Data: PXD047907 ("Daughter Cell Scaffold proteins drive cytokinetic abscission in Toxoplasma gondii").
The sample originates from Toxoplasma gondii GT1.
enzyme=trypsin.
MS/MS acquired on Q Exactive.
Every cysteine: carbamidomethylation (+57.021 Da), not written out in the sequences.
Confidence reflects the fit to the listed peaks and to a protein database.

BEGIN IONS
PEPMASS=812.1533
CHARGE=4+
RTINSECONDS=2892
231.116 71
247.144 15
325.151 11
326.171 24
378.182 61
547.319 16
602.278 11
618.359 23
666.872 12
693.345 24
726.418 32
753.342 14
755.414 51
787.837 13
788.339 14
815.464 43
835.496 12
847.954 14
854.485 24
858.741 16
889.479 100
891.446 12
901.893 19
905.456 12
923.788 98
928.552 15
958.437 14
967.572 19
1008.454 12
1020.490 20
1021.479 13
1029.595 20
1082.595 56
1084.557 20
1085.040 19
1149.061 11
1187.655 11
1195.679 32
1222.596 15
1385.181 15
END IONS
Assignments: 547.319 -> y5, 618.359 -> y6 +A, 755.414 -> y7 +H, 854.485 -> y8 +V, 967.572 -> y9 +L, 1082.595 -> y10 +D, 1195.679 -> y11 +I, 666.872 -> y12++ +H, 847.954 -> y15++ +TNF, 905.456 -> y16++ +D, 1020.490 -> y18++ +DD, 1149.061 -> y20++ +EK, 1222.596 -> y21++ +F, 891.446 -> y23+++ +VE, 1385.181 -> y24++ +P, 923.788 -> y24+++, 231.116 -> b2 +MV, 378.182 -> b3 +F, 247.144 -> int(VF), 326.171 -> int(PVE), 602.278 -> int(PVEFE)
Proposed peptide: MVFVPVEFEKDDDTNFHIDLVHAASTLR
Chance of being right: 99%
Modifications: none
Elemental formula: C146H221N37O45S
Intensity explained: 59%
Bond coverage: 17 of 27
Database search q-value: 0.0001
Protein: E1 ubiquitin-activating enzyme (TGGT1_290290, S7UQ93)
Residues: 870-897
Protein's organism: Toxoplasma gondii
Precursor neutral mass: 3244.584 Da